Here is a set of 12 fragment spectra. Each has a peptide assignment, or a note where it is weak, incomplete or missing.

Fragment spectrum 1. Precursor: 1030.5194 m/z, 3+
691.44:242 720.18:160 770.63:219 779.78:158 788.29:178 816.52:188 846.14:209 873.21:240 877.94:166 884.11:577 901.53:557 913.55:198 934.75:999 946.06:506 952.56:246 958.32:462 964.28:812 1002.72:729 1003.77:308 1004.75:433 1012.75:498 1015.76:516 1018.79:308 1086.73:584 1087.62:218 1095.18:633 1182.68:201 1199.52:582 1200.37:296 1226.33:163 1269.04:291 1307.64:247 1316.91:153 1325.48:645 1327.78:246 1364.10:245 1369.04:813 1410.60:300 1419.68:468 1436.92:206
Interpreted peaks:
691.44  y_6
901.53  y_8
1015.76  y_9
1086.73  y_10
1199.52  y_11
1327.78  y_13
1307.64  y_25++
946.06  b_18++
1002.72  b_19++
1095.18  b_21++
1269.04  b_24++
1325.48  b_25++
884.11  b_25+++
1369.04  b_26++
1419.68  b_27++
1182.68  y_11-NH3
788.29  b_14++ or b_7
873.21  b_16-H2O++ or y_17++
Assignment: MKDTQLAQITLTDDSTGAIANPIHLSTAY
Confidence in the match: very strong

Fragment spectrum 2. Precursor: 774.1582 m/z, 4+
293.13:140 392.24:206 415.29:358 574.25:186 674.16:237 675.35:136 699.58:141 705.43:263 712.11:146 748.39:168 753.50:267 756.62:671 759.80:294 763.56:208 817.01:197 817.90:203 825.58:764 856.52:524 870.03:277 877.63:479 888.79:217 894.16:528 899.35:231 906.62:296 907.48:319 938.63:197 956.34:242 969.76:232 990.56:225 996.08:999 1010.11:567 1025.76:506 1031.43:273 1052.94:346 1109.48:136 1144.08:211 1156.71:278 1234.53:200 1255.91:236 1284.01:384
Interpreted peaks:
415.29  y_3
877.63  y_7
674.16  y_11++
759.80  b_13++
938.63  b_16++
996.08  b_17++
1052.94  b_18++
1109.48  b_19++
1234.53  b_21++
1284.01  b_22++
906.62  y_16-H2O++
990.56  y_8 or b_8-H2O
Assignment: VR[Label:13C(6)15N(4)]ELLEEEQQGPVTEQDIISYVLYPK[Label:13C(6)15N(2)]
Confidence in the match: strong

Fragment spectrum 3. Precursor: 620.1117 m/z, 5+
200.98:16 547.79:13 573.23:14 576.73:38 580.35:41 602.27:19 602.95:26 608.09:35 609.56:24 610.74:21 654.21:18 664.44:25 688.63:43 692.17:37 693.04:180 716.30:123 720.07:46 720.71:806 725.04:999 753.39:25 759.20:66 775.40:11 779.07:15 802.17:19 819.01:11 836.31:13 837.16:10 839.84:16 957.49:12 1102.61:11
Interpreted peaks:
692.17  y_19+++
580.35  b_5
693.04  b_6
Assignment: SLQDK[Label:13C(6)15N(2)]LENSNGEHTAVATVHDISDTIQR[Label:13C(6)15N(4)]
Confidence in the match: strong

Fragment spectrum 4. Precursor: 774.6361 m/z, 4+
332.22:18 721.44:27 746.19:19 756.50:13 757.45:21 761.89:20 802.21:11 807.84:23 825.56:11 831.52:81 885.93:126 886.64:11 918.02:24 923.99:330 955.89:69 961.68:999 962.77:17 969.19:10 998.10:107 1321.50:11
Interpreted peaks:
807.84  y_20+++
831.52  y_21+++
885.93  y_22+++
923.99  y_23+++
961.68  y_24+++
757.45  b_13-H2O++
Assignment: NVLNYANEQLDEQNK[Label:13C(6)15N(2)]VTSIDEYK[Label:13C(6)15N(2)]ESK[Label:13C(6)15N(2)]
Confidence in the match: strong

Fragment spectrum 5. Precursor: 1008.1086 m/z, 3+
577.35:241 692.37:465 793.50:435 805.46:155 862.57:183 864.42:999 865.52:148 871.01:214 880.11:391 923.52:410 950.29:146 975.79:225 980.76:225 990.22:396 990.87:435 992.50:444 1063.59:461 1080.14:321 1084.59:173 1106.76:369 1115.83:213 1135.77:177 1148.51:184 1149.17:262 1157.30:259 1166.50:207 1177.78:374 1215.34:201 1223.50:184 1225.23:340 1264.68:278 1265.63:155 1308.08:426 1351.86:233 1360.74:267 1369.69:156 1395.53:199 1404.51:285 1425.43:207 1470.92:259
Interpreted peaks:
577.35  y_5
692.37  y_6
793.50  y_7
864.42  y_8
992.50  y_9
1063.59  y_10
1177.78  y_11
1264.68  y_12
1404.51  y_27++
1369.69  b_13
880.11  b_17++
923.52  b_18++
980.76  b_19++
1080.14  b_21++
1115.83  b_22++
1223.50  b_24++
871.01  b_17-H2O++
1106.76  b_22-H2O++
1157.30  b_23-H2O++
865.52  y_8 13C
1265.63  y_12 13C
Assignment: NTSSNATSKDESFTSNSSNAQATDSVSER
Confidence in the match: very strong

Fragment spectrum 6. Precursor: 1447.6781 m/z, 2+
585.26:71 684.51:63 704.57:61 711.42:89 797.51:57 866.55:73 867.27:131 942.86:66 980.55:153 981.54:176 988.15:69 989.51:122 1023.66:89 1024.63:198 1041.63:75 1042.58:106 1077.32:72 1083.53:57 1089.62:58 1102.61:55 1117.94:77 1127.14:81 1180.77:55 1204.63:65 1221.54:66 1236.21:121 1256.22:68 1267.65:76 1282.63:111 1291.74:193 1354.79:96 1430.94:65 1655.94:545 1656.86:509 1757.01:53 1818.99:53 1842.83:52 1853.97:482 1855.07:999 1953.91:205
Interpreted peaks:
866.55  y_6
980.55  y_7
1180.77  y_9
1267.65  y_10
1354.79  y_11
1655.94  y_14
1757.01  y_15
1853.97  y_16
1127.14  y_20++
1041.63  b_11
1023.66  b_11-H2O
1024.63  b_11-NH3
1656.86  y_14 13C
Assignment: DVVATGVQN[Deamidated]GVPTPGFSSSINYYDSYR
Confidence in the match: moderate

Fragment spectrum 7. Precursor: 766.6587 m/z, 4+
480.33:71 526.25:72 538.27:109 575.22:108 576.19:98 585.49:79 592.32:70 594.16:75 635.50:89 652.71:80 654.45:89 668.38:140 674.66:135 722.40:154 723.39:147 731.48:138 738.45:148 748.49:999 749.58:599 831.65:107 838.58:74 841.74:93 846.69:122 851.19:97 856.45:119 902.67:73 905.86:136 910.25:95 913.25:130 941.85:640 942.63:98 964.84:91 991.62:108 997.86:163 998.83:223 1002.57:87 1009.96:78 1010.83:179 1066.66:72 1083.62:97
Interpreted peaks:
838.58  y_8
831.65  y_16++
1002.57  b_11
846.69  b_18++
722.40  y_7-NH3 or y_14++
Assignment: LVVVGGGYIGSELGTAFANFGSEVTILEGAK[Label:13C(6)15N(2)]
Confidence in the match: weak

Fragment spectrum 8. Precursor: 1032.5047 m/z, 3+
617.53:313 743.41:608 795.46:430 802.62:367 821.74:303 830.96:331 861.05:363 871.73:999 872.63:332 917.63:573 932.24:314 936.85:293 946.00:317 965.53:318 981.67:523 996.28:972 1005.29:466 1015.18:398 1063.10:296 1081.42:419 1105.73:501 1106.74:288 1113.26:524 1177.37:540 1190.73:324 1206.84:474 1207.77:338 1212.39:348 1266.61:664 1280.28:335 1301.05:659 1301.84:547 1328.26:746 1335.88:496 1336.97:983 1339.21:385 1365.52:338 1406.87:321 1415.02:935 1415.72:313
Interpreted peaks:
871.73  y_8
1105.73  y_10
1206.84  y_11
1335.88  y_12
802.62  b_7
917.63  b_8
996.28  b_18++
1113.26  b_20++
1177.37  b_21++
1336.97  b_24++
1365.52  b_25++
1415.02  b_26++
936.85  b_17-H2O++
872.63  y_8 13C
1106.74  y_10 13C
1207.77  y_11 13C
Assignment: GK[Label:13C(6)15N(2)]ENAFFDPNTEMGLTETAYQFTAGVLK[Label:13C(6)15N(2)]
Confidence in the match: strong

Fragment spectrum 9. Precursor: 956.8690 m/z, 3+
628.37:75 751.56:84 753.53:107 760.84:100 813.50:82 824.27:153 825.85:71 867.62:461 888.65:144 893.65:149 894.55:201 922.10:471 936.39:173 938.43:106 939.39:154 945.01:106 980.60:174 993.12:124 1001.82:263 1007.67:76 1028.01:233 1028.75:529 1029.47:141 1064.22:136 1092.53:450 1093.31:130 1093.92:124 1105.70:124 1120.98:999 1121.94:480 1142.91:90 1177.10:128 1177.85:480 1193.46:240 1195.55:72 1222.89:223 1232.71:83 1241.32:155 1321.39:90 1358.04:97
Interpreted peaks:
753.53  y_7
867.62  y_8
980.60  y_9
1093.92  y_10
1222.89  y_11
825.85  y_15++
1321.39  y_24++
824.27  b_15++
888.65  b_16++
945.01  b_17++
1001.82  b_18++
1142.91  b_21++
1193.46  b_22++
1358.04  b_25++
Assignment: VQSLAQK[Label:13C(6)15N(2)]LDLDISNIELINPATSELK[Label:13C(6)15N(2)]
Confidence in the match: strong

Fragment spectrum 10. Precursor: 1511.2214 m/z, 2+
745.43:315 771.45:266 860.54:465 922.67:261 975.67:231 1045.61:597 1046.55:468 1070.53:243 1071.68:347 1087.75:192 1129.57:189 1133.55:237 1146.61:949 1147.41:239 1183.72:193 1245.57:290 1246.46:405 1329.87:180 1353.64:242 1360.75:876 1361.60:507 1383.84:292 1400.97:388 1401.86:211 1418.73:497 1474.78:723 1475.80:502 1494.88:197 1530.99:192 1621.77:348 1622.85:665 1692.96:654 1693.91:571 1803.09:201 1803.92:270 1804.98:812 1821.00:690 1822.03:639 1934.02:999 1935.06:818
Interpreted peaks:
745.43  y_6
860.54  y_7
1045.61  y_9
1146.61  y_10
1245.57  y_11
1360.75  y_12
1474.78  y_13
1621.77  y_14
1692.96  y_15
1821.00  y_16
1934.02  y_17
975.67  b_10
1329.87  b_13
1400.97  b_14
1129.57  y_10-NH3
1803.92  y_16-NH3
1070.53  b_11-H2O
1071.68  b_11-NH3
1183.72  b_12-H2O
1383.84  b_14-NH3
1530.99  b_15-NH3
1046.55  y_9 13C
1147.41  y_10 13C
1361.60  y_12 13C
1401.86  b_14 13C
1475.80  y_13 13C
1693.91  y_15 13C
1822.03  y_16 13C
1935.06  y_17 13C
Assignment: SVMGSGSLQQIIQAFNDVTGQDTTDWSK[Label:13C(6)15N(2)]
Confidence in the match: strong

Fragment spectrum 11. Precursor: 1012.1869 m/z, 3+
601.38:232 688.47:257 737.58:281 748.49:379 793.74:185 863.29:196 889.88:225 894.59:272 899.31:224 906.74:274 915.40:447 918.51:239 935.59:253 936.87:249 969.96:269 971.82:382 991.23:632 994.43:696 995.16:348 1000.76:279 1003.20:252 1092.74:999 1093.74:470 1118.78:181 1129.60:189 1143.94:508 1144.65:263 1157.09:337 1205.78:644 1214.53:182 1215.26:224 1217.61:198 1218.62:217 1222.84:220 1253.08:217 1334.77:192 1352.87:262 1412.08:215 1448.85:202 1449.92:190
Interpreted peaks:
601.38  y_5
748.49  y_6
918.51  y_8
1092.74  y_10
1205.78  y_11
1334.77  y_12
1448.85  y_13
971.82  y_17++
1157.09  y_21++
1214.53  y_22++
1412.08  y_25++
894.59  b_8
1222.84  b_11
737.58  b_13++
915.40  b_16++
1143.94  b_21++
1217.61  b_22++
906.74  b_16-H2O++
1449.92  y_13 13C
Assignment: IVEEK[Label:13C(6)15N(2)]DATQAEK[Label:13C(6)15N(2)]DINEISSGIFAFNNK[Label:13C(6)15N(2)]
Confidence in the match: very strong

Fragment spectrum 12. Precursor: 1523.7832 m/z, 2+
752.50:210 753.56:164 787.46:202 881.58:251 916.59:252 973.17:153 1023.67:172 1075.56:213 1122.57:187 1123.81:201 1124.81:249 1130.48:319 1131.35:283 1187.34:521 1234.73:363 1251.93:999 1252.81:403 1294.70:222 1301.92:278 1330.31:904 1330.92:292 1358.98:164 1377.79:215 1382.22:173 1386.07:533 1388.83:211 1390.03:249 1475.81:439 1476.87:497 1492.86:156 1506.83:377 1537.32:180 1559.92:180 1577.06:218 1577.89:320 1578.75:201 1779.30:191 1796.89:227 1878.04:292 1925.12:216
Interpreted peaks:
752.50  y_6
881.58  y_7
1123.81  y_9
1388.83  y_11
1475.81  y_12
1577.06  y_13
1130.48  y_21++
787.46  b_7
1234.73  y_10-NH3
1559.92  y_13-NH3
1251.93  y_10 or y_23++
1476.87  y_12 13C
Assignment: FIQGVIEGASPASNVTSHQLEELELNQK[Label:13C(6)15N(2)]
Confidence in the match: strong

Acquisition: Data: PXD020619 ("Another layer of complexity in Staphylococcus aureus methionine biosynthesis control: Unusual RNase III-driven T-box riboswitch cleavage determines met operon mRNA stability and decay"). Taxonomy: Staphylococcus aureus subsp. aureus str. Newman. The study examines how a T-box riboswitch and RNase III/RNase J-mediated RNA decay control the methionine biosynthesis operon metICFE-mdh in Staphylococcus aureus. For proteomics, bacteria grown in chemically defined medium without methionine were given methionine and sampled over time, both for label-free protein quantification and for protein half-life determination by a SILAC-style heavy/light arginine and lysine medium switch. Digestion of the proteins employed trypsin. Fragment tolerance: 0.5 m/z.